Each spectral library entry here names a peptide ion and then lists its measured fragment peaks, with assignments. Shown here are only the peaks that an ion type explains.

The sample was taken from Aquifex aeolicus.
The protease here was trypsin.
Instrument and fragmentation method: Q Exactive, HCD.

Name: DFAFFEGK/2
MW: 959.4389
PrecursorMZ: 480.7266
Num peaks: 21
186.123 36 y2-H2O
191.118 49 internal FA-CO
204.134 224 y2
219.112 71 internal FA
235.107 999 a2
245.091 25 b2-H2O
249.123 16 internal FE-CO
263.102 240 b2
267.149 41 internal FF-CO
277.118 46 internal FE
295.144 41 internal FF
315.166 116 y3-H2O
333.176 127 y3
334.140 85 b3
366.180 54 internal FAF
424.186 17 internal FFE
495.223 15 internal AFFE
609.299 11 y5-H2O
627.313 224 y5
680.337 12 y6-H2O
698.349 379 y6
Certainty: high

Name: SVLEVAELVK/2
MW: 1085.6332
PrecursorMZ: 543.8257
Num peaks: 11
159.113 999 a2
187.107 442 b2
246.182 94 y2
300.156 107 internal EVA
300.191 87 b3
359.266 111 y3
413.241 125 internal LEVA
559.343 211 y5
658.412 543 y6
787.453 509 y7
900.541 559 y8
Certainty: very high

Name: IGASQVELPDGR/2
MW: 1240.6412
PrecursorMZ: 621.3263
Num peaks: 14
171.113 422 b2
175.119 178 y1
216.098 317 internal SQ
228.134 124 internal QV
232.140 555 y2
242.149 143 b3
444.220 689 y4
539.287 137 b6-NH3
557.307 469 y5
686.346 999 y6
785.415 911 y7
913.471 316 y8
1000.508 372 y9
1128.564 374 y11
Certainty: very high